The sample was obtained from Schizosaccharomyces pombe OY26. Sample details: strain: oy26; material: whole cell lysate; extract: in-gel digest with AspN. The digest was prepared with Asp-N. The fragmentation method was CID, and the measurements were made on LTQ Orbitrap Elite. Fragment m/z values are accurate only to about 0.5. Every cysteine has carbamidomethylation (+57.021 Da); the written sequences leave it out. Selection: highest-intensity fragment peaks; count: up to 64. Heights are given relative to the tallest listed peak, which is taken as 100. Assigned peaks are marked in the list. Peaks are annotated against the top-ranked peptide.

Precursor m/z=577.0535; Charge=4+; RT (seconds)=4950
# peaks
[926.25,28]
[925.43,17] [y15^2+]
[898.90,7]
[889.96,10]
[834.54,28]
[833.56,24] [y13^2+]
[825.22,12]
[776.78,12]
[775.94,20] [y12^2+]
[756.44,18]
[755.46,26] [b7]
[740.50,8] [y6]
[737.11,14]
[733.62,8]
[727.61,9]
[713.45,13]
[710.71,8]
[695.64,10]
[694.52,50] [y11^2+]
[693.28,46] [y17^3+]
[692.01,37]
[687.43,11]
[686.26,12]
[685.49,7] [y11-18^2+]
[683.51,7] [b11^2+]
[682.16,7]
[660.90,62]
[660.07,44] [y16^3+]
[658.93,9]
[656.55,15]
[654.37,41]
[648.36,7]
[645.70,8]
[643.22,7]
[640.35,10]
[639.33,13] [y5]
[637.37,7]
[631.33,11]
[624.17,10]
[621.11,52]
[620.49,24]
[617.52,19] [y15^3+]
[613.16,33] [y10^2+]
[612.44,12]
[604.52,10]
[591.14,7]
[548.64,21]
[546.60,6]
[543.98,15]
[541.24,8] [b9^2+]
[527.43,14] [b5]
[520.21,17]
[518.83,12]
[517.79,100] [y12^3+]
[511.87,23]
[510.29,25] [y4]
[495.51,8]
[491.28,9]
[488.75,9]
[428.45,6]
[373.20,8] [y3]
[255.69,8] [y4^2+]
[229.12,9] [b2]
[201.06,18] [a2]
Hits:
1) DLVKAIDYYQRSLTEHRTP - 99%
Mods: none
Molecular formula: C102H161N29O32
Precursor error: -0.6 ppm
Share of listed intensity explained: 43%
Backbone bonds with an ion: 13 of 18
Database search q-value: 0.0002
Source protein: Heat shock protein sti1 homolog (sti1, Q9USI5)
Protein positions: 354-372
Taxon: Schizosaccharomyces pombe
Measured neutral mass: 2304.185 Da
Order taken from the database: D1-L2, Q10-R11, S12-L13, R17-P19